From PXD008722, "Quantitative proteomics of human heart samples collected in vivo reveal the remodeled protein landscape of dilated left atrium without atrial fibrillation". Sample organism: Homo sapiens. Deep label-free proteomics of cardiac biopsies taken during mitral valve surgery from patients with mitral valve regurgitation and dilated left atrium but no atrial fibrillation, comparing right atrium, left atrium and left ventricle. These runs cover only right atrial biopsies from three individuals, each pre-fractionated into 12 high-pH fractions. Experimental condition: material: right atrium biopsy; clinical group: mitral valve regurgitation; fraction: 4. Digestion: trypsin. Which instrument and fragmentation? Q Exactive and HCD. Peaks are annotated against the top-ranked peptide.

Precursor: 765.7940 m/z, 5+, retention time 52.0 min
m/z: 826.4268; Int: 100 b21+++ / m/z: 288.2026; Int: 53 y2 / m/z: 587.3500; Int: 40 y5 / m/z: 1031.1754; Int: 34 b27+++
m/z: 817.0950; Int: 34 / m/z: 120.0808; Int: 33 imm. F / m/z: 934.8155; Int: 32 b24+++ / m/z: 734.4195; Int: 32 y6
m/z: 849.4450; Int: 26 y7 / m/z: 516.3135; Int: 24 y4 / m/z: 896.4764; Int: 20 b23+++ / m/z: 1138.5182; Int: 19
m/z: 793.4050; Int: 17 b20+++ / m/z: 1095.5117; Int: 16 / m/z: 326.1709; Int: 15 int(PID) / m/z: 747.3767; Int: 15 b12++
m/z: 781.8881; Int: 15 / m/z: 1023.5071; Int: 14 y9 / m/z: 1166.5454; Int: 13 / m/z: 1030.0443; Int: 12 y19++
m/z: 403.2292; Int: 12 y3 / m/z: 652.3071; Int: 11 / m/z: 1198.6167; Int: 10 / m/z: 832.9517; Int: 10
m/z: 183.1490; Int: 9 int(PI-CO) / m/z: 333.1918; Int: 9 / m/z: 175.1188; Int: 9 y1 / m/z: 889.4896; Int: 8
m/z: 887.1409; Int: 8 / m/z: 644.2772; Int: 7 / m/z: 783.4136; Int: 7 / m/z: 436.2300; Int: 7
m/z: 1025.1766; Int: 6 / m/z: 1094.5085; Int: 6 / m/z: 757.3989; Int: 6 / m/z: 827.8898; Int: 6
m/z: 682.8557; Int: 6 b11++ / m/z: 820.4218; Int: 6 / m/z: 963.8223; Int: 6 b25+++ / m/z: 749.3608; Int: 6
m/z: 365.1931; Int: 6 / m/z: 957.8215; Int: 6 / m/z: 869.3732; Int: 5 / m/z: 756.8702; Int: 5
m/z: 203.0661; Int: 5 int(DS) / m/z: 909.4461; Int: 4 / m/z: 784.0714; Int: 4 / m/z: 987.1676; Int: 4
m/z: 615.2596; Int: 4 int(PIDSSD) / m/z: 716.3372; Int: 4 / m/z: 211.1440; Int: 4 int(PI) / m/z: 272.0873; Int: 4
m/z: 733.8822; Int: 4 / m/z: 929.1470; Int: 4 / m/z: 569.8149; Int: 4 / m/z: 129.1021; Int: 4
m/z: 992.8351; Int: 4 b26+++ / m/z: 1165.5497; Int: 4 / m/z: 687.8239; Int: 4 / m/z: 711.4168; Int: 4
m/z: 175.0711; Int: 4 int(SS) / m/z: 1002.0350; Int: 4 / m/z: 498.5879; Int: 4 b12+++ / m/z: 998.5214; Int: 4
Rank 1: RFKETTRPFSNEC[Carbamidomethyl]LGTTRPVVPIDSSDFALDIR
Certainty: highly likely
Next best: n/a
Error: +0.5 ppm
Share of listed intensity explained: 65%
Cleavages seen: 15 of 32
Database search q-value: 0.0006
From protein: Peptidyl-glycine alpha-amidating monooxygenase (PAM, P19021)
Location: 30-62
Taxon: Homo sapiens
Residues whose order the peaks leave open: R1-N11, C13-L14, G15-V20, P22-I23